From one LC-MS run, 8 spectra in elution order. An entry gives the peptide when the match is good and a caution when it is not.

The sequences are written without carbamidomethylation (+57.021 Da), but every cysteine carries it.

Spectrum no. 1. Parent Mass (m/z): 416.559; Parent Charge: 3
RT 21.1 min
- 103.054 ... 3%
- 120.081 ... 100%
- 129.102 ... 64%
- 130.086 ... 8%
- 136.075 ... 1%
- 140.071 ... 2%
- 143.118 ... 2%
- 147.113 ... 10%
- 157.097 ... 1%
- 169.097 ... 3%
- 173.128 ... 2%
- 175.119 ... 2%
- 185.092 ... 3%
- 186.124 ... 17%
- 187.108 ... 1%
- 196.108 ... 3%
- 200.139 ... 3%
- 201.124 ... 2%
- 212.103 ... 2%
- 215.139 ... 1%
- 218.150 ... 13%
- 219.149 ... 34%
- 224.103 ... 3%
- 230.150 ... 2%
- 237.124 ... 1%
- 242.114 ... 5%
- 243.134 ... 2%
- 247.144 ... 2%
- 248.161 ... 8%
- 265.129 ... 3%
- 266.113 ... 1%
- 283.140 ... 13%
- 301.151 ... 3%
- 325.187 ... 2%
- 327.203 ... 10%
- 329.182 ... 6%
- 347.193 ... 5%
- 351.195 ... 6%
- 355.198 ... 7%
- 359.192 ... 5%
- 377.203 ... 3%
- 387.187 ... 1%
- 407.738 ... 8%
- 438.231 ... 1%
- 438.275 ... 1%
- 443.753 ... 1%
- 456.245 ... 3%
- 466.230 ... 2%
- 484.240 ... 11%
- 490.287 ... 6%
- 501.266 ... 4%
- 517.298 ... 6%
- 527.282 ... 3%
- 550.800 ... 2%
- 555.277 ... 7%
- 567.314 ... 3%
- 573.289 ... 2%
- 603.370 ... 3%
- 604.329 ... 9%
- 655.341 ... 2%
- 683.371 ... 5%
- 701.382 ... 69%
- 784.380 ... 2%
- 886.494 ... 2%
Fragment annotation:
- 147.113: y1+ +K
- 218.150: y2+ +A
- 347.193: y3+ +E
- 517.298: y5+ +GI
- 604.329: y6+ +S
- 701.382: y7+ +P
- 351.195: y7++
- 886.494: y9+ +GK
- 443.753: y9++
- 501.266: y10++ +N[+0.9840]
- 550.800: y11++ +V
- 247.144: b2+ +FV
- 129.102: y1-H2O+
- 130.086: y1-NH3+
- 200.139: y2-H2O+
- 201.124: y2-NH3+
- 329.182: y3-H2O+
- 683.371: y7-H2O+
- 219.149: a2+
- 157.097: PS-CO internal
- 185.092: PS internal
- 186.124: GK internal
- 215.139: IE-CO internal
- 224.103: PSG-H2O internal
- 242.114: PSG internal
- 243.134: IE internal
- 301.151: N[+0.9840]GK internal
- 355.198: PSGI internal
- 387.187: SGIE internal
- 484.240: PSGIE internal
- 555.277: PSGIEA internal
- 120.081: imm(F)
Putative peptide: FVN[+0.9840]GKPSGIEAK
Confidence in the match: 99%
Elemental formula: C56H90N14O18; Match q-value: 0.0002

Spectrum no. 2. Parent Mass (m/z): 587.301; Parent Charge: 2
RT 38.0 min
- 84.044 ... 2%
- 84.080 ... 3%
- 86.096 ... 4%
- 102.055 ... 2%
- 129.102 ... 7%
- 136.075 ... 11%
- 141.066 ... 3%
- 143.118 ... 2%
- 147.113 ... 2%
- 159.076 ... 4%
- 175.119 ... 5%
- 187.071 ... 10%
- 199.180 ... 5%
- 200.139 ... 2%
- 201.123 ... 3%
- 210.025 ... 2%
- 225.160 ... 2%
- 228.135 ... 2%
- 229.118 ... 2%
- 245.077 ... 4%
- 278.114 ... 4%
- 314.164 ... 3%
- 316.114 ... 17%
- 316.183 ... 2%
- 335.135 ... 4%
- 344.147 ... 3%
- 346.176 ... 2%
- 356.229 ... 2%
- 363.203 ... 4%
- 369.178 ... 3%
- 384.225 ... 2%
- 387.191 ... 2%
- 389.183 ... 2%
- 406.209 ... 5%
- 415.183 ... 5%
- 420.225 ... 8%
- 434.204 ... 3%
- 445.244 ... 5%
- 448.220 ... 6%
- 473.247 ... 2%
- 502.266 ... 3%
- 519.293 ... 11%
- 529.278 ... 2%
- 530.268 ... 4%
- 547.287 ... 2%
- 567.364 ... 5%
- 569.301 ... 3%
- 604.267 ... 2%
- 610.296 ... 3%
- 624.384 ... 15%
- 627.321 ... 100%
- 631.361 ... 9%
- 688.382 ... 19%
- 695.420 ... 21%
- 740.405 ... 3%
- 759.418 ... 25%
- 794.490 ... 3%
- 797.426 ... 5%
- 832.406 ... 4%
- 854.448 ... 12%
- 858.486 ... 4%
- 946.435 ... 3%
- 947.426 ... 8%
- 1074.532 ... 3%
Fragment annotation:
- 175.119: y1+ +R
- 473.247: y5+
- 530.268: y6+ +G
- 627.321: y7+ +P
- 314.164: y7++
- 740.405: y8+ +I
- 797.426: y9+ +G
- 854.448: y10+ +G
- 1074.532: y12+ +GY
- 434.204: b5+
- 547.287: b6+ +I
- 610.296: y7-NH3+
- 529.278: b6-H2O+
- 129.102: a2+
- 406.209: a5+
- 519.293: a6+
- 228.135: GGI internal
- 278.114: GYG internal
- 335.135: GYGG internal
- 86.096: imm(L/I)
- 136.075: imm(Y)
Putative peptide: VGYGGIPGPSGGR
Confidence in the match: 90%
Elemental formula: C51H80N16O16

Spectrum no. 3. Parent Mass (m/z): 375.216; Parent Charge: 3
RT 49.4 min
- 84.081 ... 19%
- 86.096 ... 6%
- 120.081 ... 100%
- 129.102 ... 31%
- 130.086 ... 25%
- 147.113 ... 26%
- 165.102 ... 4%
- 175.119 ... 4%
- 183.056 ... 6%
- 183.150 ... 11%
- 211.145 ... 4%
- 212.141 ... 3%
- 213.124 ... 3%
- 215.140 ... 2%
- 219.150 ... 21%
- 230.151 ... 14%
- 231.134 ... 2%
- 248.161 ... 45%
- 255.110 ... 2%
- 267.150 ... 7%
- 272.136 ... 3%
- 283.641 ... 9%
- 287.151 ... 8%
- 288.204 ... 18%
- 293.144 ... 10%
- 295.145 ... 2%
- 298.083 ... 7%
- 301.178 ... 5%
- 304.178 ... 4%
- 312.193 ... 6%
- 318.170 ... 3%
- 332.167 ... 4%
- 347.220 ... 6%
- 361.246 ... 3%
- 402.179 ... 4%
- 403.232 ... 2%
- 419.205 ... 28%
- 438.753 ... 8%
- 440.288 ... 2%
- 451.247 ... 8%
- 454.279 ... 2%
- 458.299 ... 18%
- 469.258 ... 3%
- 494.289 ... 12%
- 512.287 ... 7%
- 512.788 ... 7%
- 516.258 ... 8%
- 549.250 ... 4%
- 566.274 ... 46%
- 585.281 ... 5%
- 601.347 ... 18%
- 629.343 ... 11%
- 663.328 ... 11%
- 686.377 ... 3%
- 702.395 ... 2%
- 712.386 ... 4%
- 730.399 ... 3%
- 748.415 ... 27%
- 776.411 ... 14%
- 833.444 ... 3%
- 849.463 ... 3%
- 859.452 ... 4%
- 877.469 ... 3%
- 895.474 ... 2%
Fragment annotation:
- 147.113: y1+ +K
- 248.161: y2+ +T
- 361.246: y3+ +I
- 458.299: y4+ +P
- 438.753: y7++ +FRD
- 512.287: y8++ +F
- 129.102: y1-H2O+
- 130.086: y1-NH3+
- 230.151: y2-H2O+
- 231.134: y2-NH3+
- 440.288: y4-H2O+
- 267.150: b4-NH3++
- 219.150: a2+
- 183.150: PI-CO internal
- 211.145: PI internal
- 215.140: IT internal
- 272.136: RD internal
- 295.145: FF internal
- 304.178: FR internal
- 312.193: PIT internal
- 419.205: FRD internal
- 451.247: FFR internal
- 516.258: FRDP internal
- 566.274: FFRD internal
- 84.081: imm(K-NH3)
- 86.096: imm(L/I)
- 120.081: imm(F)
- 512.788: y8++ isotope
Putative peptide: VFFRDPITK selected as M+1
Confidence in the match: 99%
Elemental formula: C54H83N13O13; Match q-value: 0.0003

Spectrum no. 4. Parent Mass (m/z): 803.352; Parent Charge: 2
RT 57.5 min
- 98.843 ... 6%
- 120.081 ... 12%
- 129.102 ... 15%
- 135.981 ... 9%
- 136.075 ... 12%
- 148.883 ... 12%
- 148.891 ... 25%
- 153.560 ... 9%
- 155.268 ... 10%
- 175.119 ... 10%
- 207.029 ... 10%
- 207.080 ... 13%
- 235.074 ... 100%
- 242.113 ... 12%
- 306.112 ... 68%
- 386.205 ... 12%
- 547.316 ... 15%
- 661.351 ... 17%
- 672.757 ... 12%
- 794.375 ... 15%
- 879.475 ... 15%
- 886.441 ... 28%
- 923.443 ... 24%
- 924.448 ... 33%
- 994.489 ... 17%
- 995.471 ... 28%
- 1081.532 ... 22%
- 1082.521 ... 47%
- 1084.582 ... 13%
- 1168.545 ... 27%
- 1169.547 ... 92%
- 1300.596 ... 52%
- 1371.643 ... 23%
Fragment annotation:
- 547.316: y5+
- 661.351: y6+ +N
- 923.443: y8+ +FD
- 994.489: y9+ +A
- 1081.532: y10+ +S
- 1168.545: y11+ +S
- 235.074: b2+ +M[+15.9949]S
- 306.112: b3+ +A
- 129.102: y1-H2O+
- 242.113: b3-CH4SO+
- 207.080: a2+
- 120.081: imm(F)
- 924.448: y8+ isotope
- 1169.547: y11+ isotope
Putative peptide: M[+15.9949]SAMSSAFDNASELK selected as M+1
Confidence in the match: 99%
Elemental formula: C65H105N17O26S2; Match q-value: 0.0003

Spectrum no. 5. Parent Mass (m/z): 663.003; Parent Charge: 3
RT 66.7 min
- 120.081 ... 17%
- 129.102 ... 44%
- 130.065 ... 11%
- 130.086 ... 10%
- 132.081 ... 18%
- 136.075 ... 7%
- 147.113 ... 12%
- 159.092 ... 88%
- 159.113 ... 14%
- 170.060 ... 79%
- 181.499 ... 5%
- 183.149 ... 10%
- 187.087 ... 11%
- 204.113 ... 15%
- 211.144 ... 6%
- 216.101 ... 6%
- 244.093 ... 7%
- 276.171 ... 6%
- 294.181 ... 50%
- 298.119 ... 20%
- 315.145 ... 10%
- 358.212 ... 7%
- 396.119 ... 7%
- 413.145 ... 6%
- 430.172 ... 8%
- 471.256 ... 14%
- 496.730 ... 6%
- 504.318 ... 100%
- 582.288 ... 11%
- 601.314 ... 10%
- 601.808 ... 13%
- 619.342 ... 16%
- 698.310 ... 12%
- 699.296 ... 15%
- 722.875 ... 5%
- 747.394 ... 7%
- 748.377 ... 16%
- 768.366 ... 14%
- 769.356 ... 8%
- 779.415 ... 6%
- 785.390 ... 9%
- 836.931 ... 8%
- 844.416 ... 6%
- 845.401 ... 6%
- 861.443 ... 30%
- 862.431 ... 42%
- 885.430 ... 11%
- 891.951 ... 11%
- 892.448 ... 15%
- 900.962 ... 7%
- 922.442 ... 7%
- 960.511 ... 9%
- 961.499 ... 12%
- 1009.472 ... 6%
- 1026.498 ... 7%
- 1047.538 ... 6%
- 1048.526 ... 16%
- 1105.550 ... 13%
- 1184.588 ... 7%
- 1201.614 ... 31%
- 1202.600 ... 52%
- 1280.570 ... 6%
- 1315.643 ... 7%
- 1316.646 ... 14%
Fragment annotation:
- 147.113: y1+ +K
- 294.181: y2+ +F
- 504.318: y4+ +PI
- 619.342: y5+ +D
- 862.431: y7+ +NQ[+0.9840]
- 961.499: y8+ +V
- 1048.526: y9+ +S
- 1105.550: y10+ +G
- 1202.600: y11+ +P
- 601.808: y11++
- 1316.646: y12+ +N
- 722.875: y13++ +K
- 779.415: y14++ +I
- 836.931: y15++ +D
- 900.962: y16++ +Q
- 315.145: b2+ +WQ
- 430.172: b3+ +D
- 785.390: b6+ +IKN
- 1026.498: b9+ +PGS
- 129.102: y1-H2O+
- 130.086: y1-NH3+
- 276.171: y2-H2O+
- 844.416: y7-H2O+
- 845.401: y7-NH3+
- 1184.588: y11-H2O+
- 891.951: y16-H2O++
- 892.448: y16-NH3++
- 298.119: b2-NH3+
- 413.145: b3-NH3+
- 768.366: b6-NH3+
- 922.442: b8-NH3+
- 1009.472: b9-NH3+
- 183.149: PI-CO internal
- 211.144: PI internal
- 244.093: QD internal
- 358.212: PIF internal
- 471.256: DIKN internal
- 120.081: imm(F)
- 159.092: imm(W)
Putative peptide: WQDIKNPGSVNQ[+0.9840]DPIFK
Confidence in the match: 55%
Alternative assignments: WQDIKNPGSVN[+0.9840]QDPIFK (confidence 40%)
Positional isomers that this scan does not fully resolve.

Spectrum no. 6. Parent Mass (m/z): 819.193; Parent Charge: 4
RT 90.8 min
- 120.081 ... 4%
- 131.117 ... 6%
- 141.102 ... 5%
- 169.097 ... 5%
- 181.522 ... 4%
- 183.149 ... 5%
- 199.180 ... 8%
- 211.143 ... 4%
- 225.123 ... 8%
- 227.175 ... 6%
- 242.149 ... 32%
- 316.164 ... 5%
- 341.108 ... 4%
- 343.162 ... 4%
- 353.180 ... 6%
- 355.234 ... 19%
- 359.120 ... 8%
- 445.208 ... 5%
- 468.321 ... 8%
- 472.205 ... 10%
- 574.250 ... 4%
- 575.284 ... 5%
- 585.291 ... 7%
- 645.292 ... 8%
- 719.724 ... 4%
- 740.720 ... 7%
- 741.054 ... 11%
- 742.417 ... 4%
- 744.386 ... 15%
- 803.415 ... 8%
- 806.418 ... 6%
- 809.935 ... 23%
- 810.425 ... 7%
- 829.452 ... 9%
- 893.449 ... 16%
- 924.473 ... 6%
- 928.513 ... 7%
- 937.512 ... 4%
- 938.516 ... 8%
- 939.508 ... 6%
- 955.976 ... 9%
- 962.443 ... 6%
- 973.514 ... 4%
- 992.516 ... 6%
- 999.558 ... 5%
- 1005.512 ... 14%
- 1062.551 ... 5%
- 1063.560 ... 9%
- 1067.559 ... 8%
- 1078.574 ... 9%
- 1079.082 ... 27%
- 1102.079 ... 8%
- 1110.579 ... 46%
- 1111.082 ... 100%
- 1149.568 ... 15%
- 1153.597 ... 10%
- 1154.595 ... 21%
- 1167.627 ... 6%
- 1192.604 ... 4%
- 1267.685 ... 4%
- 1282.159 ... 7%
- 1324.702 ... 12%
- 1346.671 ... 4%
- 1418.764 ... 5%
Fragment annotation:
- 803.415: y6+
- 955.976: y16++
- 1005.512: y17++ +V
- 1110.579: y19++ +PI
- 740.720: y19+++
- 242.149: b2+ +LQ
- 355.234: b3+ +I
- 468.321: b4+ +I
- 939.508: b8+
- 973.514: y17-CH4SO++
- 1078.574: y19-CH4SO++
- 225.123: b2-NH3+
- 341.108: END-H2O internal
- 343.162: NDI internal
- 359.120: END internal
- 472.205: LEND internal
- 741.054: y19+++ isotope
- 1079.082: y19-CH4SO++ isotope
- 1111.082: y19++ isotope
Putative peptide: LQIILENDIPIVSNQVQHSLVDM[+15.9949]RPQQK selected as M+2
Confidence in the match: 90%
Elemental formula: C142H239N41O45S; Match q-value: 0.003

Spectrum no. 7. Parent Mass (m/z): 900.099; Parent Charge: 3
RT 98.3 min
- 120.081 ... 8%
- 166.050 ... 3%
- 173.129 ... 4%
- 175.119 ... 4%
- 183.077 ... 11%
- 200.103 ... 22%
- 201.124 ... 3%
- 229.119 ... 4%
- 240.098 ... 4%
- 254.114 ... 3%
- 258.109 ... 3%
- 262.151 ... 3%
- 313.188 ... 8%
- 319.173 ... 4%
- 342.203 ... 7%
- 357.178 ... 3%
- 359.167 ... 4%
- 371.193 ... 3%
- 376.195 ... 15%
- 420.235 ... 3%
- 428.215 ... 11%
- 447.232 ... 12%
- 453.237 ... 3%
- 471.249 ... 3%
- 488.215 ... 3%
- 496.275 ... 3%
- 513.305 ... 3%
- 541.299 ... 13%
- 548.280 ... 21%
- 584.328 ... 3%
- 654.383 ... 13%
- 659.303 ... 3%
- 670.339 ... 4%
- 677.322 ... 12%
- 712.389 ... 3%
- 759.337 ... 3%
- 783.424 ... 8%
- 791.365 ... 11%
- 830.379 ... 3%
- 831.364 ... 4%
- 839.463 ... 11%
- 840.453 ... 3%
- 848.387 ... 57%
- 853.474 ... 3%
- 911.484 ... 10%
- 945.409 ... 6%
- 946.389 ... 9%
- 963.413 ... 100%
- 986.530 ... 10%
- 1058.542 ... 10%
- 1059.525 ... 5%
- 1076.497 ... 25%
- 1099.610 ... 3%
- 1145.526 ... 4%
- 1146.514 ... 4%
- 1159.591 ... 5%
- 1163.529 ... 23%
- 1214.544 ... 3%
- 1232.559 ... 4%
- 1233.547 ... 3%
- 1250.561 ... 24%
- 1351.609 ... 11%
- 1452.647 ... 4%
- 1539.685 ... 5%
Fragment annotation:
- 175.119: y1+ +R
- 262.151: y2+ +S
- 319.173: y3+ +G
- 376.195: y4+ +G
- 447.232: y5+ +A
- 548.280: y6+ +T
- 677.322: y7+ +E
- 791.365: y8+ +N
- 848.387: y9+ +G
- 963.413: y10+ +N[+0.9840]
- 1076.497: y11+ +I
- 1163.529: y12+ +S
- 1250.561: y13+ +S
- 1351.609: y14+ +T
- 1452.647: y15+ +T
- 1539.685: y16+ +S
- 200.103: b2+ +AQ
- 313.188: b3+ +L
- 428.215: b4+ +D
- 541.299: b5+ +L
- 654.383: b6+ +L
- 783.424: b7+ +E
- 911.484: b8+ +Q
- 1058.542: b9+ +F
- 1159.591: b10+ +T
- 359.167: y4-NH3+
- 830.379: y9-H2O+
- 831.364: y9-NH3+
- 945.409: y10-H2O+
- 946.389: y10-NH3+
- 1145.526: y12-H2O+
- 1232.559: y13-H2O+
- 183.077: b2-NH3+
- 513.305: a5+
- 173.129: SI-CO internal
- 201.124: SI internal
- 229.119: LD internal
- 240.098: EQ-H2O internal
- 258.109: EQ internal
- 342.203: LDL internal
- 357.178: QLD internal
- 371.193: LEQ internal
- 471.249: DLLE internal
- 120.081: imm(F)
Putative peptide: AQLDLLEQFTSTTSSIN[+0.9840]GNETAGGSR
Confidence in the match: 99%
Elemental formula: C111H180N32O46; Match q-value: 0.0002

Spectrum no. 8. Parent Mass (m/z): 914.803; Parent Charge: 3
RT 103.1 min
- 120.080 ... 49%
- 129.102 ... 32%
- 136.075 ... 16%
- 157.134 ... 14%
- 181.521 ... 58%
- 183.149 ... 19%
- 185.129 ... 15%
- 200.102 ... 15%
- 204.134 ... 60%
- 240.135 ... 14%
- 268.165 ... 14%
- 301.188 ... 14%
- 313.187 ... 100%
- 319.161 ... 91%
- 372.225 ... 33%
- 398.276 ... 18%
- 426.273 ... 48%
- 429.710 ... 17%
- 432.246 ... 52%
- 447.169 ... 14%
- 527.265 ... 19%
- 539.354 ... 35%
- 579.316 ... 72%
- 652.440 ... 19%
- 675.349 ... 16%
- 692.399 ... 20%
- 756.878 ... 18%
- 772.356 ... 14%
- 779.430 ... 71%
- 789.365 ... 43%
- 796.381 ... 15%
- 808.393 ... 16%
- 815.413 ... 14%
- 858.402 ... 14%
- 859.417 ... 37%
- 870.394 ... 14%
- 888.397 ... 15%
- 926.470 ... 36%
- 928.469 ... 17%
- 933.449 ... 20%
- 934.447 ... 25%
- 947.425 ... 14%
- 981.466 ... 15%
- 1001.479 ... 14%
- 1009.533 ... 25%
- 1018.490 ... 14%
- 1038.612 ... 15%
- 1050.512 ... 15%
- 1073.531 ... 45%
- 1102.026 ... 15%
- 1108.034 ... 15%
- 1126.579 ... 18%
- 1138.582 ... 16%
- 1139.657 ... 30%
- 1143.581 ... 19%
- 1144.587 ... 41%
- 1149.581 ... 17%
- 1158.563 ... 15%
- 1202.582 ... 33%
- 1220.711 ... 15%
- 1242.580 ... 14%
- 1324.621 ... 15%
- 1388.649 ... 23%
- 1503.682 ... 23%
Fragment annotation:
- 204.134: y2+ +GK
- 319.161: y3+ +D
- 432.246: y4+ +I
- 579.316: y5+ +F
- 692.399: y6+ +L
- 779.430: y7+ +S
- 926.470: y8+ +M[+15.9949]
- 1073.531: y9+ +F
- 1202.582: y10+ +E
- 1388.649: y12+ +GE
- 1503.682: y13+ +D
- 1102.026: y19++
- 1158.563: y20++ +L
- 185.129: b2+ +LA
- 313.187: b3+ +Q
- 426.273: b4+ +L
- 539.354: b5+ +L
- 652.440: b6+ +I
- 1038.612: b9+ +EKE
- 1139.657: b10+ +T
- 129.102: y1-H2O+
- 1009.533: y9-CH4SO+
- 1138.582: y10-CH4SO+
- 1149.581: y20-H2O++
- 1220.711: b11-H2O+
- 157.134: a2+
- 398.276: a4+
- 200.102: AQ internal
- 120.080: imm(F)
Putative peptide: LAQLLIEKETVDGEEFM[+15.9949]SLFIDGK selected as M+1
Confidence in the match: 99%
Elemental formula: C123H197N27O41S; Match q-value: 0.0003

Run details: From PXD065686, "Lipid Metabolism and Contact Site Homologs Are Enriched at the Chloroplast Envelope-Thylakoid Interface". Origin (species): Lathyrus oleraceus. Digestion was done with trypsin. The experiment used Orbitrap Eclipse as its mass spectrometer.